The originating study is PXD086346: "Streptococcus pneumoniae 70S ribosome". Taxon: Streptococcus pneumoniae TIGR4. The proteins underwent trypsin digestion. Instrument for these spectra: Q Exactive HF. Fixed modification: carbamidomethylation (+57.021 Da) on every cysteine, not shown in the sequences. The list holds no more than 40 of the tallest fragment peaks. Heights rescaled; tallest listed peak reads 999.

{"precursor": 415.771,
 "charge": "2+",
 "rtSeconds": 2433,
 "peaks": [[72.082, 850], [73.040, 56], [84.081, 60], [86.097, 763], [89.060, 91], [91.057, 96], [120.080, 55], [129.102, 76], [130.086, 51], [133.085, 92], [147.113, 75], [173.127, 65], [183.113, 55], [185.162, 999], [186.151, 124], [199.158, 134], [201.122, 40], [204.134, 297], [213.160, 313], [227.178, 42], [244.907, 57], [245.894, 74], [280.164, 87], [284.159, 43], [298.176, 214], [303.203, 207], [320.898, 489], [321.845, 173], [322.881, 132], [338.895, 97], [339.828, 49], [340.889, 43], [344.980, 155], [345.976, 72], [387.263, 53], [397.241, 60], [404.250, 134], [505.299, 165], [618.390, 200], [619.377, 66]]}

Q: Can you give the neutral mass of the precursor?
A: With 1.00728 as the proton mass, (m/z − 1.00728) × 2 = 829.527 Da.

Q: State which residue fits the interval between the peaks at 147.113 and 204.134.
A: Taking the difference yields 57.021, in agreement with glycine (G), residue mass 57.021.

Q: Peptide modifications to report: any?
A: No, nothing to report.

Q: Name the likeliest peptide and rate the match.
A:
- VLLTTVGK [confident, 99%]

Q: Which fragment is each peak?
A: Imm-V 72.082; Imm-K-NH3 84.081; Imm-L/I 86.097; y1-H2O+ 129.102; y1-NH3+ 130.086; y1+ 147.113; int. TV-CO 173.127; int. TV-H2O 183.113; int. TV 201.122; y2+ 204.134; b2+ 213.160; int. LL 227.178; y3+ 303.203; y4+ 404.250; y5+ 505.299

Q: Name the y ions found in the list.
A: y1, y2, y3, y4 and y5.

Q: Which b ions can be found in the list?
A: b2.